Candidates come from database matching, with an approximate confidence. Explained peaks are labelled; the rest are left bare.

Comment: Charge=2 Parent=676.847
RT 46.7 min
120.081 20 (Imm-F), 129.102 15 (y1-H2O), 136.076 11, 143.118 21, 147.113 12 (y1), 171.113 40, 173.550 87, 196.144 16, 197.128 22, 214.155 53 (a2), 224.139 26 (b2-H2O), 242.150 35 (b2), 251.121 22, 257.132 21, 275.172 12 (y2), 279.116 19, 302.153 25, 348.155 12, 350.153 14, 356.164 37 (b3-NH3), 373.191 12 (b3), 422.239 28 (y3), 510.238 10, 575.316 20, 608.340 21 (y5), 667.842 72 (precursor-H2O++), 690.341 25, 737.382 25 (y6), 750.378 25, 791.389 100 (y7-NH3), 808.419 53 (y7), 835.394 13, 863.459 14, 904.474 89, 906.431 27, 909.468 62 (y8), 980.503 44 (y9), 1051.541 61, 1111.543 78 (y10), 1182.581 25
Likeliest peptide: QLMATAESVFQK
Assignment confidence: 0.99
Competing matches: none found
Modified residues: none
Elemental formula: C59H97N15O19S
Intensity explained: 53%
Protein: E3 ubiquitin-protein ligase RNF213 (Rnf213, E9Q555)
Location: 1057-1068
Species: Mus musculus
Neutral mass: 1351.679 Da

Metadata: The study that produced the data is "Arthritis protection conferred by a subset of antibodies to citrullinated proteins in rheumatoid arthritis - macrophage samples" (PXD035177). Sample: Mus musculus. Cleavage enzyme: trypsin. The spectra come from Orbitrap Fusion Lumos, and fragmentation was by HCD.